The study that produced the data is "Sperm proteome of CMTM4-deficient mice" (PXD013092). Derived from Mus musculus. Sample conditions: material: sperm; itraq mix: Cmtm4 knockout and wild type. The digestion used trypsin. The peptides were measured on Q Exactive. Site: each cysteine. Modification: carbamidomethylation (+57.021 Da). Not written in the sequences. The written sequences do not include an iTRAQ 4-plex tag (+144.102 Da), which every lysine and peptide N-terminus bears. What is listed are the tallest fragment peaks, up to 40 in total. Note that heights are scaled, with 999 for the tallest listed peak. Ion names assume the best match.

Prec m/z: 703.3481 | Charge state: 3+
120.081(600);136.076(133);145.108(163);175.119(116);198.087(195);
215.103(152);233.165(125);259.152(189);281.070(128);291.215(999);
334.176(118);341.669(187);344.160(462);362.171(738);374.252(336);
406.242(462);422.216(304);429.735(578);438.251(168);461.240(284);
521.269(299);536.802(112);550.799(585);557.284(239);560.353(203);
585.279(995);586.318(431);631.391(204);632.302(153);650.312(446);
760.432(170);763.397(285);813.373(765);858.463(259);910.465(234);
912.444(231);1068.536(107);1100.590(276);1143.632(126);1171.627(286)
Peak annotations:
291.215,y1
585.279,b3
813.373,b5
120.081,imm(F)
406.242,y2
650.312,y4
422.216,b2
521.269,y3
763.397,y5
461.240,int AFIE
557.284,a3
910.465,y6
912.444,b6
259.152,b1
145.108,intact tag
632.302,y4-H2O
136.076,imm(Y)
1068.536,y8
Proposed sequence: NYYPMVQSAFIEDDK (confident)
PTMs: only the fixed ones | Mass error: +2.3 ppm | Share of listed intensity explained: 54% | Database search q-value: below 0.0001 | Organism: Mus musculus | Order not shown by the fragments: P4-M5, S8-A9